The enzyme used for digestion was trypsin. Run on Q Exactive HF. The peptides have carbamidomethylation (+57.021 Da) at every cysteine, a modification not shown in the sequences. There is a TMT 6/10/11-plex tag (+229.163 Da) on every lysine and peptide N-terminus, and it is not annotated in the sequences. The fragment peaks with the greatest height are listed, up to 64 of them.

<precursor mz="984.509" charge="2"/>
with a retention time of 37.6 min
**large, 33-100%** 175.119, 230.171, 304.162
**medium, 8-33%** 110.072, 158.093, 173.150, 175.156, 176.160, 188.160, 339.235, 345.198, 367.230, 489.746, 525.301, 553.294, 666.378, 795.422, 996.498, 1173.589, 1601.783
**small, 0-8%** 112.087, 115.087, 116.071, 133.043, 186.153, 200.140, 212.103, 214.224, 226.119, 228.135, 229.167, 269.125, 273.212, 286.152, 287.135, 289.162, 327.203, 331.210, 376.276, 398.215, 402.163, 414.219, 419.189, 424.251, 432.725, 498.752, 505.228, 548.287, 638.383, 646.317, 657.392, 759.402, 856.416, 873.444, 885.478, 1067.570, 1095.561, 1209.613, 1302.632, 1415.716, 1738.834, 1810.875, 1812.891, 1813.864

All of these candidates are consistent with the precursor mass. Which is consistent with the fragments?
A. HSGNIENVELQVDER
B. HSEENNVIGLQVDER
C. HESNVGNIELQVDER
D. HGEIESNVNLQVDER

Candidate D. How many b and y ions does each candidate match? 8 for A, 8 for B, 8 for C and 20 for D.

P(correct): 0.99
Ion assignments:
110.072  immonium H
112.087  immonium R-NH3
158.093  y1-NH3
175.119  y1
200.140  NL-CO internal
228.135  NL internal
230.171  tag ion
286.152  y2-H2O
287.135  y2-NH3
304.162  y2
327.203  VNL internal
339.235  a1
367.230  b1
402.163  y3-NH3
419.189  y3
424.251  b2
489.746  b7-H2O++
498.752  b7++
525.301  a3
548.287  b8++
553.294  b3
638.383  a4
646.317  y5
666.378  b4
759.402  y6
795.422  b5
856.416  y7-NH3
873.444  y7
996.498  b7
1067.570  a8
1095.561  b8
1173.589  y10
1209.613  b9
1302.632  y11
1415.716  y12
1601.783  y14